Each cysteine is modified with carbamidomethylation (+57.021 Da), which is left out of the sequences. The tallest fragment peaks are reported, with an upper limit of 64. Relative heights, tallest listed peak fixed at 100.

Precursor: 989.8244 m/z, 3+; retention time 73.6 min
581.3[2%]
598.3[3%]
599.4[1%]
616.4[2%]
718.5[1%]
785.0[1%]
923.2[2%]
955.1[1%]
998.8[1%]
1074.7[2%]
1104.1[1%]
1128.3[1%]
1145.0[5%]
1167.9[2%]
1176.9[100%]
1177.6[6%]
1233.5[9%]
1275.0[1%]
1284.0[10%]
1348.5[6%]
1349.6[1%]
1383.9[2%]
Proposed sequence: NSAETLPCVSSVTSLM(ox)SLAWVLASYHK (prob. 0.90)
Modified residues: oxidation on M16 | Chemical formula: C130H207N33O42S2 | Error: -0.1 ppm | Share of listed intensity explained: 81% | Backbone bonds with an ion: 5 of 26 | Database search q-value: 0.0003 | Neutral mass: 2966.451 Da | Residues the ladder does not order: N1-S2, P7-K27
Fragment ions: y(21)++ = 1176.9, y(22)++ = 1233.5, y(23)++ = 1284.0, y(24)++ = 1348.5, y(25)++ = 1383.9, b(6)-H2O = 598.3, b(6)-H2O isotope = 599.4

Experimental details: The study's record names Mus musculus and Rattus norvegicus. Sample details: material: brain membrane fraction; treatment: affinity purification with anti-XKR6; method: Orbitrap Elite, CID top10. The protease here was trypsin. Low-resolution MS/MS; allow 0.5 m/z on fragment masses.